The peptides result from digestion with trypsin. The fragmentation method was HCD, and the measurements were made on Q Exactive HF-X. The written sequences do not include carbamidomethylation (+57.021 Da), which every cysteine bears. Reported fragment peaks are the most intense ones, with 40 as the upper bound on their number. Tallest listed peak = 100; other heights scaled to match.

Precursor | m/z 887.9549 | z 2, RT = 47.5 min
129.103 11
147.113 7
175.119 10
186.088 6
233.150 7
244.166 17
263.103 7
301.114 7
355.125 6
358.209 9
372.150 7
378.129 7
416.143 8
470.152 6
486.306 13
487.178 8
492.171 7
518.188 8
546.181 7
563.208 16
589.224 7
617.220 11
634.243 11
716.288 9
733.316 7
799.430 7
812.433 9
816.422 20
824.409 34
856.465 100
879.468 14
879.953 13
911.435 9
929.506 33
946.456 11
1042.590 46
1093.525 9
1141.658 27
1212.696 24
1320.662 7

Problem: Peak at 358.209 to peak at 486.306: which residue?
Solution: For a gap of 128.097, the match is lysine (K), with residue mass 128.095.

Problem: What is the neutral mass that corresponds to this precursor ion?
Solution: With 1.00728 as the proton mass, (m/z − 1.00728) × 2 = 1773.895 Da.

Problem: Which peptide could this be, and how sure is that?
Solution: FDDNAAVIINTDKNPK [high, 99%]

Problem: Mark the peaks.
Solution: y1-H2O at 129.103 | y1 at 147.113 | internal-NA at 186.088 | y2 at 244.166 | b2 at 263.103 | internal-DNA at 301.114 | y3 at 358.209 | internal-DNAA at 372.150 | b3 at 378.129 | internal-DDNA at 416.143 | y4 at 486.306 | b4 at 492.171 | b5-NH3 at 546.181 | b5 at 563.208 | b6-NH3 at 617.220 | b6 at 634.243 | b7-NH3 at 716.288 | b7 at 733.316 | y7 at 816.422 | y8 at 929.506 | y9 at 1042.590 | y10 at 1141.658 | y11 at 1212.696

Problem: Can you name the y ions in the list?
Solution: y1, y2, y3, y4, y7, y8, y9, y10 and y11.

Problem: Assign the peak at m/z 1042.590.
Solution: m/z 1042.590 is labelled y9, which refers to the last 9 residues (IINTDKNPK), charge 1+.